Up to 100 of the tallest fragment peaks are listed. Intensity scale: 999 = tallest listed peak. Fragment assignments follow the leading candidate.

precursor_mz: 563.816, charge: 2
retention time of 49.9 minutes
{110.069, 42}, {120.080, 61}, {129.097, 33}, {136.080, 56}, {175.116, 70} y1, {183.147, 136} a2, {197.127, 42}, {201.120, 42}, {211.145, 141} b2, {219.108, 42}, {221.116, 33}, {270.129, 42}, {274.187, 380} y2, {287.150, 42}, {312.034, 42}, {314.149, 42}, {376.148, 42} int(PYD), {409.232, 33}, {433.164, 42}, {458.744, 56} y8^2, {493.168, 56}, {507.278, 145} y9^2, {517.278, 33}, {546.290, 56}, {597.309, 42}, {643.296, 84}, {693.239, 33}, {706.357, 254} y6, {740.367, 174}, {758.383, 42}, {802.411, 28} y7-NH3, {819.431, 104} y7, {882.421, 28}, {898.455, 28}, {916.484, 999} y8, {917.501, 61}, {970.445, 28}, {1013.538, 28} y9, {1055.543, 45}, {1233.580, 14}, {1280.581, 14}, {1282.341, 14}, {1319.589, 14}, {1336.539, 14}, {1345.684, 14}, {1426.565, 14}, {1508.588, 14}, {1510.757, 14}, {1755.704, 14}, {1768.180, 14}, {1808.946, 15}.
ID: LPPLGPYDVR
ID confidence: confident, 99%
Calculated monoisotopic mass: 1125.6182 Da; Cleavages seen: 6 of 9; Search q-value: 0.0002; Residues the ladder does not order: G5-D8

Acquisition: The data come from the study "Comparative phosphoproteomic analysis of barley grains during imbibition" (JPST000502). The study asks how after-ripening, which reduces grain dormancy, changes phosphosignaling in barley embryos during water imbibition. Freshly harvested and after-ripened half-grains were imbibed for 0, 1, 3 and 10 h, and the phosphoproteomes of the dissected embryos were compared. Sample conditions: organism: Hordeum vulgare; strain: Golden Promise; material: embryo; extract: phosphopeptide enrichment (HAMMOC, titania). The digest was prepared with trypsin. What were the spectra measured on? TripleTOF 5600.